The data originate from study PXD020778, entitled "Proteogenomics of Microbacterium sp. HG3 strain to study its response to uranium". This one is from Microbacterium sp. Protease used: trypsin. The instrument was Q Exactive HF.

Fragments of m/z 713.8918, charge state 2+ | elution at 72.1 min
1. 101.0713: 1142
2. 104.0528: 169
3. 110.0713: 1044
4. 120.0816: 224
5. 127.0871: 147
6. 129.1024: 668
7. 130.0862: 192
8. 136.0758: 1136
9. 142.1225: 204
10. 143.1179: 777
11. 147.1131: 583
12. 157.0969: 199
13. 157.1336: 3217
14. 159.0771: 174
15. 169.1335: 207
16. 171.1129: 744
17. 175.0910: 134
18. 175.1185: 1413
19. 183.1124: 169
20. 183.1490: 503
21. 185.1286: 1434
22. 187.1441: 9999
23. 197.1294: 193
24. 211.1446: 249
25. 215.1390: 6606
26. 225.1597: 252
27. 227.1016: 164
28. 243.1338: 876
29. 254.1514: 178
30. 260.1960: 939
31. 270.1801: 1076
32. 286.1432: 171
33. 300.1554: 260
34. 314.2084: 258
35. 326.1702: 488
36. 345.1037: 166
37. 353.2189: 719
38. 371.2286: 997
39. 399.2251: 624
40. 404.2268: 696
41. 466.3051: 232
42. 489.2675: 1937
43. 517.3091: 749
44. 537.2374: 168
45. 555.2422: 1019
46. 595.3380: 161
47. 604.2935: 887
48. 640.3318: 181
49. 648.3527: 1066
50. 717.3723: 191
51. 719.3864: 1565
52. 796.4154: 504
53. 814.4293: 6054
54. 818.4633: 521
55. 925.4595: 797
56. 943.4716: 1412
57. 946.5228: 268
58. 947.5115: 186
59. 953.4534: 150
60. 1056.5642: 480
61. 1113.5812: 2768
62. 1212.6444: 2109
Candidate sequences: {"TIVGLEPLDGGDLK": "almost certain, 99%"}
Formula: C63H107N15O22; Theoretical neutral mass: 1425.7715 Da; Intensity explained: 73%; Backbone bonds with an ion: 10 of 13; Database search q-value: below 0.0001; Precursor neutral mass: 1425.769 Da; Residues the ladder does not order: T1-I2, G10-D12
Ions assigned: 129.10: y1-H2O, 130.09: y1-NH3, 143.12: internal GL-CO, 147.11: y1, 157.10: internal VG, 171.11: internal GL, 183.15: internal PL-CO, 187.14: a2, 197.13: b2-H2O, 211.14: internal PL, 215.14: b2, 227.10: internal EP, 243.13: internal LE, 260.20: y2, 270.18: internal IVG, 300.16: internal GLE, 314.21: b3, 326.17: internal PLD, 345.10: internal DGGD, 353.22: b4-H2O, 371.23: b4, 399.23: internal VGLE, 466.31: b5-H2O, 489.27: y5, 555.24: internal PLDGGD, 595.34: b6-H2O, 604.29: y6, 717.37: y7, 796.42: y8-H2O, 814.43: y8, 925.46: y9-H2O, 943.47: y9, 1056.56: y10, 1113.58: y11, 1212.64: y12